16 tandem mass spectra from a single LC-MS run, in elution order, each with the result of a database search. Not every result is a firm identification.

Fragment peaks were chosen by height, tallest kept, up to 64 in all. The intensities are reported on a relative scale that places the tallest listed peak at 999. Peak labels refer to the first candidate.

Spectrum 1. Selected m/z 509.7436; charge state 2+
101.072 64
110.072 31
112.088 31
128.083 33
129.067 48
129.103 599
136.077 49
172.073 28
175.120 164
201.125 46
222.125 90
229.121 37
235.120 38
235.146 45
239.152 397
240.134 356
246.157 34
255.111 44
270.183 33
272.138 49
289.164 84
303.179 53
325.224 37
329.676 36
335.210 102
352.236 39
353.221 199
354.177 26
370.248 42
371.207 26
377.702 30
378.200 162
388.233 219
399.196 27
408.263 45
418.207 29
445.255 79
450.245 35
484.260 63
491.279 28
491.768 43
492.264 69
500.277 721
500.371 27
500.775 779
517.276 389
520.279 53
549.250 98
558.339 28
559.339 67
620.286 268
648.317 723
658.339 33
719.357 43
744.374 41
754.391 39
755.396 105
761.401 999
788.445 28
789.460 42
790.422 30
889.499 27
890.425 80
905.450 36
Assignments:
m/z 175.120: y1
m/z 246.157: y2
m/z 303.179: y3
m/z 418.207: y4
m/z 549.250: y5
m/z 620.286: y6
m/z 719.357: y7
m/z 890.425: y9
m/z 129.067: b2
m/z 399.196: b5
m/z 101.072: a2
m/z 371.207: a5
m/z 112.088: R-NH3 immonium
Proposed peptide: GAGNVAMDGAR (90%)

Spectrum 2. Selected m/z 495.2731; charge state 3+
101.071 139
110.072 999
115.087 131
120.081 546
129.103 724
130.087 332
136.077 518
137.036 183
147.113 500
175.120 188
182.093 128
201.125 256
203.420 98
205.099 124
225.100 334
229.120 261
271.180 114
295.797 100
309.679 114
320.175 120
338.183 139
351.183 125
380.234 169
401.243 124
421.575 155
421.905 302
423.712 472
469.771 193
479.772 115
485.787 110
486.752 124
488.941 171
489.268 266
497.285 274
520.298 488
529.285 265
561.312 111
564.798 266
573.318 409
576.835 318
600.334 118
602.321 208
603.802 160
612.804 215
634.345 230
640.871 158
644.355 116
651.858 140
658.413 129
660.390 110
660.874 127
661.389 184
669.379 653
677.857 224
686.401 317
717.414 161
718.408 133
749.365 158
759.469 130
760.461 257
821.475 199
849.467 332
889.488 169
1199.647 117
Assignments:
m/z 147.113: y1
m/z 497.285: y5
m/z 634.345: y6
m/z 320.175: b2
m/z 573.318: b5
m/z 686.401: b6
m/z 849.467: b7
m/z 529.285: b9^2
m/z 564.798: b10^2
m/z 1199.647: b11
m/z 129.103: y1-H2O
m/z 130.087: y1-NH3
m/z 338.183: y3-NH3
m/z 651.858: y12-NH3^2
m/z 669.379: b6-NH3
m/z 821.475: a7
m/z 488.941: precursor-H2O^3
m/z 489.268: precursor-NH3^3
m/z 110.072: H immonium
m/z 136.077: Y immonium
Proposed peptide: YRPGVIYHAAAHK at M+1 (99%)

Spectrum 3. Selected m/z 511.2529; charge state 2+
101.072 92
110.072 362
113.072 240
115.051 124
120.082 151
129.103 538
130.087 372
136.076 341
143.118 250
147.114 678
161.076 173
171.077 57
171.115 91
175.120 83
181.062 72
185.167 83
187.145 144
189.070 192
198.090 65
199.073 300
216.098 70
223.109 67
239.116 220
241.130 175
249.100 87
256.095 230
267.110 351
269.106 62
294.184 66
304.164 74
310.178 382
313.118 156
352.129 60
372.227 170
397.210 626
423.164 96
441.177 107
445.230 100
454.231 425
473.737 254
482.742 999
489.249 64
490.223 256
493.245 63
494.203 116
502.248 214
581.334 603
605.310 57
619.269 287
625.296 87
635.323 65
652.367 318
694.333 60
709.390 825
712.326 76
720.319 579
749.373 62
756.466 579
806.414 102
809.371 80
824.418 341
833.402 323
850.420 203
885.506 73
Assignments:
m/z 147.114: y1
m/z 310.178: y2
m/z 397.210: y3
m/z 581.334: y5
m/z 652.367: y6
m/z 709.390: y7
m/z 824.418: y8
m/z 454.231: y9^2
m/z 482.742: y10^2
m/z 115.051: b2
m/z 198.090: b3
m/z 313.118: b4
m/z 441.177: b6
m/z 625.296: b8
m/z 712.326: b9
m/z 129.103: y1-H2O
m/z 130.087: y1-NH3
m/z 806.414: y8-H2O
m/z 445.230: y9-H2O^2
m/z 473.737: y10-H2O^2
m/z 352.129: b5-H2O
m/z 423.164: b6-H2O
m/z 494.203: b7-H2O
m/z 502.248: precursor-H2O^2
m/z 171.077: internal T(-h2o)D-CO
m/z 181.062: internal T(-h2o)D-H2O
m/z 199.073: internal T(-h2o)D
m/z 256.095: internal GT(-h2o)D
m/z 136.076: Y immonium
Proposed peptide: GGT(-h2o)DGAALSYK (65%) / GGTD(-h2o)GAALSYK (25%)
Same sequence; the site is what is uncertain.

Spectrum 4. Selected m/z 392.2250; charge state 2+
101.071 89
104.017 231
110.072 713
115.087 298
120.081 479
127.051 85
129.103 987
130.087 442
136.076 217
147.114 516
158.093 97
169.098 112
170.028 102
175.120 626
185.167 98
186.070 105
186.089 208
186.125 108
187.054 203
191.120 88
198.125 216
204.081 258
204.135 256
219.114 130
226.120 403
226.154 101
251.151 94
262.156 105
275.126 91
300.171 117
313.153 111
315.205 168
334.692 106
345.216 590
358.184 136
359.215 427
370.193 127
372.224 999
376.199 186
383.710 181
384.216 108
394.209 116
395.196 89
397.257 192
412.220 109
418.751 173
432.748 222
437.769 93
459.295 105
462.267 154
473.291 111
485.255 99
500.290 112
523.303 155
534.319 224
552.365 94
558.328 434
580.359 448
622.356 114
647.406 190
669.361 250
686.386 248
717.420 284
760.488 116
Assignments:
m/z 147.114: y1
m/z 204.135: y2
m/z 372.224: y4
m/z 558.328: y6
m/z 686.386: y7
m/z 226.120: b2
m/z 313.153: b3
m/z 412.220: b4
m/z 129.103: y1-H2O
m/z 130.087: y1-NH3
m/z 186.125: y2-H2O
m/z 669.361: y7-NH3
m/z 334.692: y7-H2O^2
m/z 394.209: b4-H2O
m/z 395.196: b4-NH3
m/z 198.125: a2
m/z 383.710: precursor-NH3^2
m/z 101.071: Q immonium
Proposed peptide: PQSVPAGK (99%)

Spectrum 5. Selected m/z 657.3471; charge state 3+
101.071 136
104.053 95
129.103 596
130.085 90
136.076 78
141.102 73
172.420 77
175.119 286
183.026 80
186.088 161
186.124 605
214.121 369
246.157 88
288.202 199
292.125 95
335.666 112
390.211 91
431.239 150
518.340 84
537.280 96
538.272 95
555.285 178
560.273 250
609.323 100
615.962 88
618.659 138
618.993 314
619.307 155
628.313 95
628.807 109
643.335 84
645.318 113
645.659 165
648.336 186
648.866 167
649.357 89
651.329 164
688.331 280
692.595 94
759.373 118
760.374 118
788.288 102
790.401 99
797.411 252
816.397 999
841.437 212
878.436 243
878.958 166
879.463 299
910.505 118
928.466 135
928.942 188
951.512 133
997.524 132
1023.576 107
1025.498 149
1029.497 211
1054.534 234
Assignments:
m/z 175.119: y1
m/z 246.157: y2
m/z 431.239: y4
m/z 560.273: y5
m/z 688.331: y6
m/z 759.373: y7
m/z 816.397: y8
m/z 1029.497: y11
m/z 878.436: y18^2
m/z 618.993: y19^3
m/z 214.121: b2
m/z 841.437: b8
m/z 997.524: b10
m/z 1054.534: b11
m/z 335.666: y6-H2O^2
m/z 186.124: a2
m/z 651.329: precursor-NH3^3
m/z 186.088: internal NA
m/z 101.071: Q immonium
m/z 760.374: y7 iso1
Proposed peptide: NVSIKPDSVGGVGAQENAAR at M+1 (99%)

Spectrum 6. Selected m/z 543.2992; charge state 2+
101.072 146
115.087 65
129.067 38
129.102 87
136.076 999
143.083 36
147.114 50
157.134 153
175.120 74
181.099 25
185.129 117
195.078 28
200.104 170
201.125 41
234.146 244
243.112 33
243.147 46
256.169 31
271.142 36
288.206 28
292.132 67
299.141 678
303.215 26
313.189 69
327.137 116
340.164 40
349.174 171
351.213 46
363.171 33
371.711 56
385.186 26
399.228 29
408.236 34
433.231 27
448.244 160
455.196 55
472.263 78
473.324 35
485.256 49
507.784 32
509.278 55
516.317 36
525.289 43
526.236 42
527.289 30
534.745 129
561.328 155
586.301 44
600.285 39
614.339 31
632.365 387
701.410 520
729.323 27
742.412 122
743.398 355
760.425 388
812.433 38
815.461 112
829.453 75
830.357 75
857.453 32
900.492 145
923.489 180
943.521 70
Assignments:
m/z 175.120: y1
m/z 303.215: y2
m/z 473.324: y4
m/z 351.213: y6^2
m/z 815.461: y7
m/z 408.236: y7^2
m/z 943.521: y9
m/z 472.263: y9^2
m/z 507.784: y10^2
m/z 143.083: b2
m/z 200.104: b3
m/z 271.142: b4
m/z 385.186: b5
m/z 115.087: a2
m/z 243.147: a4
Proposed peptide: AAGANPMGIKR (90%)

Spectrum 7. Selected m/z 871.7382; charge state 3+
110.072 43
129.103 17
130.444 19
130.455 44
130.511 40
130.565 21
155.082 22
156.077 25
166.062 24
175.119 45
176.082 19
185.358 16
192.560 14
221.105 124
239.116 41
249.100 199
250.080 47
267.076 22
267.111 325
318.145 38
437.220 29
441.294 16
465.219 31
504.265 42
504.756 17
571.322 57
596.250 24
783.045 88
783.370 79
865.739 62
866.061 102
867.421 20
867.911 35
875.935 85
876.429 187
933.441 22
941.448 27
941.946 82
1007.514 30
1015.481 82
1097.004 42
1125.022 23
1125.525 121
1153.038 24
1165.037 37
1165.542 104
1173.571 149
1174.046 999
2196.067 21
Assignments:
m/z 175.119: y1
m/z 1007.514: y9
m/z 504.265: y9^2
m/z 876.429: y15^2
m/z 941.946: y16^2
m/z 1015.481: y17^2
m/z 1097.004: y18^2
m/z 1125.525: y19^2
m/z 1174.046: y20^2
m/z 267.111: b2
m/z 867.421: y15-H2O^2
m/z 867.911: y15-NH3^2
m/z 933.441: y16-NH3^2
m/z 1165.037: y20-H2O^2
m/z 1165.542: y20-NH3^2
m/z 249.100: b2-H2O
m/z 239.116: a2
m/z 865.739: precursor-H2O^3
m/z 866.061: precursor-NH3^3
m/z 155.082: internal PG
m/z 318.145: internal PGY
m/z 465.219: internal PGYF
m/z 110.072: H immonium
Proposed peptide: EHPGYFMPQQFEN(deam)GANPEAHRR (80%)

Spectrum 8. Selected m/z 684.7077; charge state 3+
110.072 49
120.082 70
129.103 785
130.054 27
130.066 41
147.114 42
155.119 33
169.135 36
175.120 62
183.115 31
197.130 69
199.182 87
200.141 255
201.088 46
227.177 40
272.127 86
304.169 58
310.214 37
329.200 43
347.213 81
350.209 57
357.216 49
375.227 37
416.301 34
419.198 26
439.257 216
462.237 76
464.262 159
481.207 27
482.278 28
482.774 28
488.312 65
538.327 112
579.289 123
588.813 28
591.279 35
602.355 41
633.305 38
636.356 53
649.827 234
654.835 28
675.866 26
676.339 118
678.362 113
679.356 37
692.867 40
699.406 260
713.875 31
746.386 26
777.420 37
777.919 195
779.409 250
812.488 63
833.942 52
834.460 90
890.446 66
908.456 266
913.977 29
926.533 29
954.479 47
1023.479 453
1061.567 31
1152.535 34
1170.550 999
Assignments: no ion series assigned
Proposed peptide: no reliable match

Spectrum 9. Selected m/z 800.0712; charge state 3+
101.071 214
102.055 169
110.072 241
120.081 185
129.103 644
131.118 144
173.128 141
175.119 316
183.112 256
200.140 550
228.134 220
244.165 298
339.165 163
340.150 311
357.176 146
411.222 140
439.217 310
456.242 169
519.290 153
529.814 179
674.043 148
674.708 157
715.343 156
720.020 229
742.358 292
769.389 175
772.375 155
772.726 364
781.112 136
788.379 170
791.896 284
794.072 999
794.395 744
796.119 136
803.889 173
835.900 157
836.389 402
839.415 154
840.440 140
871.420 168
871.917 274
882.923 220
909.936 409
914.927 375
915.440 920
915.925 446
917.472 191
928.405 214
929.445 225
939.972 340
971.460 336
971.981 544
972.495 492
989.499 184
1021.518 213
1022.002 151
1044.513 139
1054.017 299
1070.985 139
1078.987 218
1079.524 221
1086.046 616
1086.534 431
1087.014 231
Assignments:
m/z 769.389: y7
m/z 772.375: y13^2
m/z 836.389: y15^2
m/z 871.917: y16^2
m/z 915.440: y17^2
m/z 971.981: y18^2
m/z 1021.518: y19^2
m/z 1086.046: y20^2
m/z 228.134: b2
m/z 357.176: b3
m/z 456.242: b4
m/z 129.103: y1-H2O
m/z 939.972: y18-CH4SO^2
m/z 339.165: b3-H2O
m/z 340.150: b3-NH3
m/z 439.217: b4-NH3
m/z 742.358: b14-NH3^2
m/z 1044.513: b20-NH3^2
m/z 101.071: a1
m/z 200.140: a2
m/z 794.072: precursor-H2O^3
m/z 794.395: precursor-NH3^3
m/z 102.055: E immonium
m/z 110.072: H immonium
m/z 120.081: F immonium
Proposed peptide: QVEVLSAAGLEHQ(deam)HEGLASM(ox)FK (60%)

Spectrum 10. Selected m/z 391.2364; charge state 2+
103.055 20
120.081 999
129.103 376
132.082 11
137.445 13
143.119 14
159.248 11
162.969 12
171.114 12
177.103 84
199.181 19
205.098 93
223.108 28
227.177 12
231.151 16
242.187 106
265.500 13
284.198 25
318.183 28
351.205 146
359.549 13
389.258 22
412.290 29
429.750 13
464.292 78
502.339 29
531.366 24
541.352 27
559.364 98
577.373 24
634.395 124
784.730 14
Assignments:
m/z 223.108: y2
m/z 351.205: y3
m/z 464.292: y4
m/z 577.373: y5
m/z 634.395: y6
m/z 205.098: b2
m/z 318.183: b3
m/z 559.364: b5
m/z 541.352: b5-H2O
m/z 177.103: a2
m/z 531.366: a5
m/z 143.119: internal GL-CO
m/z 171.114: internal GL
m/z 199.181: internal LI-CO
m/z 227.177: internal LI
m/z 242.187: internal IK
m/z 284.198: internal GLI
m/z 389.258: internal IKF
m/z 502.339: internal LIKF
m/z 120.081: F immonium
Proposed peptide: FGLIKFG (98%)

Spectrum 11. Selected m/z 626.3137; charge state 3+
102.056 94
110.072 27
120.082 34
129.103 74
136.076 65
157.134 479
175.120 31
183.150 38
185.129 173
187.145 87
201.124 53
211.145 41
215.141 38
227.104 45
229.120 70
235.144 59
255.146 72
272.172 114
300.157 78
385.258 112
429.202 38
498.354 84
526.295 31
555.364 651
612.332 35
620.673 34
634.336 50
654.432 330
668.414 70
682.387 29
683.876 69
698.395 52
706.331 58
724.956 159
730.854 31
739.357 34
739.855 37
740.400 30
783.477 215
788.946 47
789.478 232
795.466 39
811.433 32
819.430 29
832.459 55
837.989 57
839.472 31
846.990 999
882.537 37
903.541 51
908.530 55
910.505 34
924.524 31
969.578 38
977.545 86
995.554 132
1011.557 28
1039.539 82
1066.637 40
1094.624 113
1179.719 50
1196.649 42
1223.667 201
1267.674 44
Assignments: no ion series assigned
Proposed peptide: none found

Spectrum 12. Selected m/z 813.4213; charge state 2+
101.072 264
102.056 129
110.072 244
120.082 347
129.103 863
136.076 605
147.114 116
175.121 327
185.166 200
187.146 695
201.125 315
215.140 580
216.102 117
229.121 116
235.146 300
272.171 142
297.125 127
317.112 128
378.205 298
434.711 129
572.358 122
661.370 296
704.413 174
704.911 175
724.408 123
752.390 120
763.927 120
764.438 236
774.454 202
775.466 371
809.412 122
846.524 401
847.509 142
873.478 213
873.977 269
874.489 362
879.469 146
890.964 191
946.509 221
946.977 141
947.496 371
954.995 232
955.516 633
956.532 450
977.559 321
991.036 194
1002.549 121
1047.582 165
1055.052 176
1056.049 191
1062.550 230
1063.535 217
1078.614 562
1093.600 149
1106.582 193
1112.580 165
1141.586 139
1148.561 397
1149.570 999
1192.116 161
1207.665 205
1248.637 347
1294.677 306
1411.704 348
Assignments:
m/z 175.121: y1
m/z 661.370: y5
m/z 774.454: y6
m/z 946.509: y8
m/z 1148.561: y10
m/z 215.140: b2
m/z 378.205: b3
m/z 187.146: a2
m/z 102.056: E immonium
m/z 120.082: F immonium
m/z 136.076: Y immonium
m/z 1149.570: y10 iso1
Proposed peptide: TIYVSDGDLPIFER at M+1 (99%)

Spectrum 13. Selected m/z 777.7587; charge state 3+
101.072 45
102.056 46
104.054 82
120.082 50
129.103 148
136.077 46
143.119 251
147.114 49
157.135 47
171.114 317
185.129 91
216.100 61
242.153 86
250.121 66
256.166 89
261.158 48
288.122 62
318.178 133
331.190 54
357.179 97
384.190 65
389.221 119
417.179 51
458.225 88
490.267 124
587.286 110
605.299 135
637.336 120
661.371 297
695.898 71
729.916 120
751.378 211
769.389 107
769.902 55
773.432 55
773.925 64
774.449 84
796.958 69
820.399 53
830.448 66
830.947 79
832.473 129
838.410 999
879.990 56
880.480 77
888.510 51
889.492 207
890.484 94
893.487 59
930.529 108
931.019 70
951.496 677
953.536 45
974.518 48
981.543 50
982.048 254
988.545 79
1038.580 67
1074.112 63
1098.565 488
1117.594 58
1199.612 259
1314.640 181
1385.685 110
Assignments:
m/z 147.114: y1
m/z 893.487: y6
m/z 729.916: y12^2
m/z 773.432: y13^2
m/z 830.448: y14^2
m/z 879.990: y15^2
m/z 129.103: y1-H2O
m/z 101.072: Q immonium
m/z 102.056: E immonium
m/z 830.947: y14^2 iso1
Proposed peptide: AATESLVNSPAGVQILTWW(diox)KK (20%) / AATESLVNSPAGVQILTW(diox)WKK (20%)
Same sequence; the site is what is uncertain.

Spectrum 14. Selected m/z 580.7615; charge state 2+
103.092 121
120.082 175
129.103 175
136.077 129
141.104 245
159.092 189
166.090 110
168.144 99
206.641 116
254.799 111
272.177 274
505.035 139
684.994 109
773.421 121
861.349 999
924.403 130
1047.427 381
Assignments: no ion series assigned
Proposed peptide: unassigned

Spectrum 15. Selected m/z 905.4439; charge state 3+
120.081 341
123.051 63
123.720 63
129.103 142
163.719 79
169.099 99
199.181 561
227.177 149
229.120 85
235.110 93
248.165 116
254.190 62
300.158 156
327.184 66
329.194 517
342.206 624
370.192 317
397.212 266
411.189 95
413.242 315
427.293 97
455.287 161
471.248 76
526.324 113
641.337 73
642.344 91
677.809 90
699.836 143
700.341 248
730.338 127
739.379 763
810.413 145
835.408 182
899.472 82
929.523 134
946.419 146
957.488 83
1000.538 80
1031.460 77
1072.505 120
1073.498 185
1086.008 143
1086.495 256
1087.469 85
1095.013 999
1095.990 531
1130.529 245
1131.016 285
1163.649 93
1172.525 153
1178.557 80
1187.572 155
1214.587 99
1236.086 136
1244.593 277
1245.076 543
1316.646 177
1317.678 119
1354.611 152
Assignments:
m/z 248.165: y2
m/z 1354.611: y13
m/z 677.809: y13^2
m/z 946.419: y18^2
m/z 1095.013: y21^2
m/z 1130.529: y22^2
m/z 1244.593: y24^2
m/z 227.177: b2
m/z 342.206: b3
m/z 455.287: b4
m/z 526.324: b5
m/z 129.103: y1-H2O
m/z 1086.008: y21-H2O^2
m/z 1086.495: y21-NH3^2
m/z 1178.557: y23-NH3^2
m/z 1236.086: y24-NH3^2
m/z 199.181: a2
m/z 300.158: internal DLA
m/z 397.212: internal DLAP
m/z 413.242: internal IDLA
m/z 120.081: F immonium
Proposed peptide: LIDLAPSIAGFFDPNNGGLSQTAETK, carrying a calcium ion in place of two protons (+37.947 Da) at an undetermined site (40%)

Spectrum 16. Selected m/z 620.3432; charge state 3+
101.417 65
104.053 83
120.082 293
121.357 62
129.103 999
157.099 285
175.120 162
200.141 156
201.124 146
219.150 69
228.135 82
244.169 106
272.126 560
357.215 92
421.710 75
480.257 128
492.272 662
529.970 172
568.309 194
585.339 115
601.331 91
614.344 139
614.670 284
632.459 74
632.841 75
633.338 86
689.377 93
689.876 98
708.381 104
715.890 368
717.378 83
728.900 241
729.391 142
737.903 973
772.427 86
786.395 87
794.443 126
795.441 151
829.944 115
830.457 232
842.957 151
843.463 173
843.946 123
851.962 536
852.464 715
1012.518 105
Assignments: no ion series assigned
Proposed peptide: no peptide assigned

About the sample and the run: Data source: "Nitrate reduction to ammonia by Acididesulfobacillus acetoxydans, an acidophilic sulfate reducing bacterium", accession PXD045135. The biological material was derived from Acididesulfobacillus acetoxydans. Sample details: strain: DSM 29876; material: cells; medium: anoxic basal medium with glycerol and yeast extract; time: mid-exponential phase; treatment: nitrate as electron acceptor (20 mM nitrate). Enzymatic digestion was performed using trypsin. The mass spectrometer used was Orbitrap Exploris 480, with HCD as the fragmentation method.